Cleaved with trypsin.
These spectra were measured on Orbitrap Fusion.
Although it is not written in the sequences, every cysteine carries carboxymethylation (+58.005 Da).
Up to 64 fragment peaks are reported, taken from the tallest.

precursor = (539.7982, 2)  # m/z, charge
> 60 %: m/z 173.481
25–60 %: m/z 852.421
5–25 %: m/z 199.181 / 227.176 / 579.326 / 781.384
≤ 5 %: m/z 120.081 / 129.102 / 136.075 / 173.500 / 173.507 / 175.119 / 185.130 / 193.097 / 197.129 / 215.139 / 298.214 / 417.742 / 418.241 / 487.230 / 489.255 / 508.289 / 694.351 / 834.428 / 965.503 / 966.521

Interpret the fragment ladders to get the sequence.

For precursor m/z 539.7982 and charge 2+: neutral mass 1077.582 Da.

y series, C-terminal end first, starting from the mass of water plus a proton (19.018):
y1 175.119: +156.101 = R
y? 508.289: +333.170 = a gap of unknown composition
y? 579.326: +71.037 = A
y? 694.351: +115.025 = D
y? 781.384: +87.033 = S
y? 852.421: +71.037 = A
y? 965.503: +113.082 = L/I
Whole peptide (MH+) minus the last y ion: 113.09 = L/I

Stepping through the b ions from the N-terminus, beginning from a proton (1.007):
b2 227.176: +226.169 = maybe L/I + L/I
b3 298.214: +71.038 = A

Sequence with mass gaps: LLASDA<333.170>R. Each L may be isoleucine.

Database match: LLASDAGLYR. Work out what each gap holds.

GLY accounts for the 333.170 gap (calc. 333.169).
Peptide mass: 1077.582 Da (calculated).

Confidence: 0.99
Matched peaks: {"imm. Y": 136.075, "y1": 175.119, "internal LA": 185.130, "a2": 199.181, "b2": 227.176, "b3": 298.214, "y4": 508.289, "y5": 579.326, "y6": 694.351, "y7": 781.384, "y8": 852.421, "y9": 965.503}